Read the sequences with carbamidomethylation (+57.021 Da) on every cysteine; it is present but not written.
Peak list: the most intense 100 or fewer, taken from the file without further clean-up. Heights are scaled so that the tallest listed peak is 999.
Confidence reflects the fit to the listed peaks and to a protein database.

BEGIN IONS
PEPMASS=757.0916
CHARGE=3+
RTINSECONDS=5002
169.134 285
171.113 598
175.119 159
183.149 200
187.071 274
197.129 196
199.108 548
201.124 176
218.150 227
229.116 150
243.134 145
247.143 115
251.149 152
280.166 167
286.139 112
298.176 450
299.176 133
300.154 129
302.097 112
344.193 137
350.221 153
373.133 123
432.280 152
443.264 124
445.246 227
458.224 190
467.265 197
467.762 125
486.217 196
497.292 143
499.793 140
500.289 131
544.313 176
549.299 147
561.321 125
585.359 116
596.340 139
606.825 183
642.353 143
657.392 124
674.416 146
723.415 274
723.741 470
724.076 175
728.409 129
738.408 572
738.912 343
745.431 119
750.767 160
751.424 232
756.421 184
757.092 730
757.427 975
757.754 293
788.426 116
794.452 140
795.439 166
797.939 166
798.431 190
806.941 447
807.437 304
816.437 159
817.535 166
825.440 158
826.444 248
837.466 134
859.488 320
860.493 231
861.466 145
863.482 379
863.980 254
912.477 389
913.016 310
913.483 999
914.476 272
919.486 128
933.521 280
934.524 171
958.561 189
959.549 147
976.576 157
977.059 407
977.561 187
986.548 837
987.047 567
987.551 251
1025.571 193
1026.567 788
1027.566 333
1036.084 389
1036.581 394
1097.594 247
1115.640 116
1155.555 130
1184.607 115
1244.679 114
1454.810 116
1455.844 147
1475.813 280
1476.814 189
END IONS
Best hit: unassigned
Observed mass: 2268.253 Da

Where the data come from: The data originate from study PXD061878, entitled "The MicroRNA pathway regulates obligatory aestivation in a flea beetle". The sample comes from Psylliodes chrysocephalus. Sample details: material: whole body, adult females (pool of 4). Proteolytic enzyme: trypsin. MS/MS on Q Exactive, fragmentation by HCD.